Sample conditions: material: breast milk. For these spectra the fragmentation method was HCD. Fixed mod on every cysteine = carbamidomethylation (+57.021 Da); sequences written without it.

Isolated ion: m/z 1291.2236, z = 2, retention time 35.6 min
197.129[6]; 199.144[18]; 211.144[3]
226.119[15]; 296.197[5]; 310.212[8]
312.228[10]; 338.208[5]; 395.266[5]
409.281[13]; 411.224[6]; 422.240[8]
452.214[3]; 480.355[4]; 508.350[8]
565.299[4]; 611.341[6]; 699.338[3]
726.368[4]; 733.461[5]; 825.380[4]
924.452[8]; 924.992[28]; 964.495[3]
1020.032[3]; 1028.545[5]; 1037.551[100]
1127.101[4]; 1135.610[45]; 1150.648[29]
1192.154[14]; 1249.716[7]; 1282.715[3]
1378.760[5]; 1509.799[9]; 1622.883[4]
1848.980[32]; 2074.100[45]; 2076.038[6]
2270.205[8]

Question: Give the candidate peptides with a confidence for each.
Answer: {"VVLPVPQPEIMEVPKAKDTVYTK": "near certain, 99%"}

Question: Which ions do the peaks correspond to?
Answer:
ion	m/z
y_3 +YTK	411.224
y_5 +TV	611.341
y_6 +D	726.368
y_10	1150.648
y_11 +V	1249.716
y_12 +E	1378.760
y_13 +M	1509.799
y_14 +I	1622.883
y_16 +PE	1848.980
y_16²⁺	924.992
y_18 +PQ	2074.100
y_18²⁺	1037.551
y_20 +PV	2270.205
y_20²⁺	1135.610
y_21²⁺ +L	1192.154
b_2 +VV	199.144
b_3 +L	312.228
b_4 +P	409.281
b_5 +V	508.350
b_7 +PQ	733.461
y_18-H2O²⁺	1028.545
y_20-NH3²⁺	1127.101
a_5	480.355
parent-NH3²⁺	1282.715
internal PV	197.129
internal LP	211.144
internal PQ	226.119
internal VLP	310.212
internal PVPQ	422.240
internal PQPE	452.214
internal PQPEI	565.299
internal PEIMEV	699.338

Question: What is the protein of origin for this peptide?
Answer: Beta-casein (CSN2, P05814), residues 89 to 111.

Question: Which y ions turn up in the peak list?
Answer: y3, y5, y6, y10, y11, y12, y13, y14, y16, y18, y20 and y21.